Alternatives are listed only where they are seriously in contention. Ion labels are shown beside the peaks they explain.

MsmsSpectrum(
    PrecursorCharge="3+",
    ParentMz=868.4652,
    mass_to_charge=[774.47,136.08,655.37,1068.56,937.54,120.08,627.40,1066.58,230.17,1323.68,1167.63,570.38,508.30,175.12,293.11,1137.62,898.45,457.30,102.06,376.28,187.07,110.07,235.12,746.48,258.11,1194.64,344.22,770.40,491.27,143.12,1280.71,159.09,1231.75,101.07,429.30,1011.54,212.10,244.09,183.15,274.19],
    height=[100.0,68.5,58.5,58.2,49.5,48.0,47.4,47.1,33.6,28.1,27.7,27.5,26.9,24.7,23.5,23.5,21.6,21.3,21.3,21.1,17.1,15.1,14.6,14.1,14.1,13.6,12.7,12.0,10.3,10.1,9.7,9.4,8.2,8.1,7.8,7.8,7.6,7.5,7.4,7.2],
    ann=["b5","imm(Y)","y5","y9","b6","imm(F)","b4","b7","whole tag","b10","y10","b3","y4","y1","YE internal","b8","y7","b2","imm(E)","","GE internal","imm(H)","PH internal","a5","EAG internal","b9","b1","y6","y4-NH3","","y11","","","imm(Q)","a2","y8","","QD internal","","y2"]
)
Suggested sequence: [+229.1629]-NLLGFYEAGELVGIQDFPHVR
ID confidence: 99%
PTMs: a TMT 6/10/11-plex tag on the N-terminus
Molecular formula: C118[13C]4H184N29[15N]O33
Theoretical neutral mass: 2602.3747 Da
Error: -0.3 ppm
Matched intensity: 94%
Bond coverage: 19 of 20
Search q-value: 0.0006
Source protein: Glutathione S-transferase (H16_B0571, Q0K3Q6)
Location: 192-212
Species: Cupriavidus necator
Measured neutral mass: 2602.374 Da
Residues whose order the peaks leave open: P18-H19

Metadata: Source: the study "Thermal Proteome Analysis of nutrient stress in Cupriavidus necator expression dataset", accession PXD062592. organism=Cupriavidus necator H16. Sample details: strain: H16; material: cells. Protease used: trypsin. The instrument was Q Exactive. Fragments with a clear isotope pattern were recalculated as singly charged ions.